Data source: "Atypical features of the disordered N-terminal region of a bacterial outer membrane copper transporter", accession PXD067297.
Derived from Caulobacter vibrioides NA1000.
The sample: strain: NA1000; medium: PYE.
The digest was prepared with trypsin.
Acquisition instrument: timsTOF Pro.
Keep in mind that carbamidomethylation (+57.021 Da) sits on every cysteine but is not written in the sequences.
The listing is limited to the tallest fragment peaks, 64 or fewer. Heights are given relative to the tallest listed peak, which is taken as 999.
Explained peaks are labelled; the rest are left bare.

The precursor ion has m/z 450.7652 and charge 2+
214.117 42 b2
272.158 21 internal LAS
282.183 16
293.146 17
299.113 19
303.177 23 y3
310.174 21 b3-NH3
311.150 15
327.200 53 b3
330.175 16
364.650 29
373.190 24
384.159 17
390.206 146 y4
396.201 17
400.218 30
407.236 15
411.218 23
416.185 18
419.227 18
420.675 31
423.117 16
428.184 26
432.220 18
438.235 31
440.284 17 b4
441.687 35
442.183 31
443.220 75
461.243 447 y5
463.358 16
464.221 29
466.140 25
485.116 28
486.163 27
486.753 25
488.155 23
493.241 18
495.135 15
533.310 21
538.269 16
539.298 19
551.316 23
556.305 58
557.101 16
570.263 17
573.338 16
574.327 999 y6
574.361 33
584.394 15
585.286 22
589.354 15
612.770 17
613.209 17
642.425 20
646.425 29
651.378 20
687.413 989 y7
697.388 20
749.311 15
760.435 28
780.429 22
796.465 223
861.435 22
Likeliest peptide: NVILASGAR
Assignment confidence: 99%
PTMs: none
Mass error: -3.3 ppm
Precursor neutral mass: 899.516 Da
Residues whose order the peaks leave open: N1-V2, G7-R9